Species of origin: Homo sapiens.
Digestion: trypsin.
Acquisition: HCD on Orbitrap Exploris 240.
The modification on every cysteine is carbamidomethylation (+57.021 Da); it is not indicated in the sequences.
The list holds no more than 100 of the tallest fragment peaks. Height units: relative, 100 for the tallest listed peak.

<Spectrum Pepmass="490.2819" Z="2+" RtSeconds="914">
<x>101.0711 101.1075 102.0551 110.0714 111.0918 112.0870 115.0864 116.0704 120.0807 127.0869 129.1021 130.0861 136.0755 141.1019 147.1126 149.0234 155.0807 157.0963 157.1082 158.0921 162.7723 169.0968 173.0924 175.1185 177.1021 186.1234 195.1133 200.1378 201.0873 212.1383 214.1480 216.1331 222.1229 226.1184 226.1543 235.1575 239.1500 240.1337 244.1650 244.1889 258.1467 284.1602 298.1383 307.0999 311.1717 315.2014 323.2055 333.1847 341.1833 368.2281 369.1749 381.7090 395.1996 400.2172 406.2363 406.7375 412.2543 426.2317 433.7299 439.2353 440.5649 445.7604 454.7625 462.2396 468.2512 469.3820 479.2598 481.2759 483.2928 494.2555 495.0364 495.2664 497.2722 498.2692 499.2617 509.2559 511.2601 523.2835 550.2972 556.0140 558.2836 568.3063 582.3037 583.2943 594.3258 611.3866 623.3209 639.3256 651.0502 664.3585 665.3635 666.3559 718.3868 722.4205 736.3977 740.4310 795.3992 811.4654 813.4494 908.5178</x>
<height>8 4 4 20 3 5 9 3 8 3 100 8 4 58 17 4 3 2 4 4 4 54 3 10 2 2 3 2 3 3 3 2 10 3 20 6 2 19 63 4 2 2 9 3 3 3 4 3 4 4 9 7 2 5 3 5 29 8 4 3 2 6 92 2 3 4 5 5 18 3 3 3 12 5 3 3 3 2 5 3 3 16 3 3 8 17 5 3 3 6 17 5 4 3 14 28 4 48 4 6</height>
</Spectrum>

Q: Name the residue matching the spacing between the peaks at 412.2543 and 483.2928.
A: A difference of 71.0385 is observed; it matches alanine (A), residue mass 71.0371.

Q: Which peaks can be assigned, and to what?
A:
- 101.1075: Imm-K
- 129.1021: y1-H2O+
- 130.0861: y1-NH3+
- 141.1019: a2+
- 147.1126: y1+
- 169.0968: b2+
- 173.0924: AQ(deam)-CO internal
- 200.1378: KA internal
- 201.0873: AQ(deam) internal
- 212.1383: a3+
- 222.1229: b3-H2O+
- 226.1543: y2-H2O+
- 240.1337: b3+
- 244.1650: y2+
- 258.1467: Q(deam)K internal
- 298.1383: PAQ(deam) internal
- 315.2014: y3+
- 333.1847: b7++
- 341.1833: a4+
- 368.2281: KAPA internal
- 369.1749: b4+
- 400.2172: AQ(deam)KA internal
- 406.2363: y8++
- 412.2543: y4+
- 426.2317: PAQ(deam)K internal
- 454.7625: y9++
- 479.2598: b5-H2O+
- 481.2759: prec-H2O++
- 483.2928: y5+
- 497.2722: b5+
- 550.2972: b6-H2O+
- 568.3063: b6+
- 594.3258: PAQ(deam)KAP internal
- 611.3866: y6+
- 665.3635: b7+
- 718.3868: b8-H2O+
- 736.3977: b8+
- 740.4310: y7+
- 811.4654: y8+
- 908.5178: y9+

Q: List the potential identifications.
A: APAQ(deam)KAPAPK - confident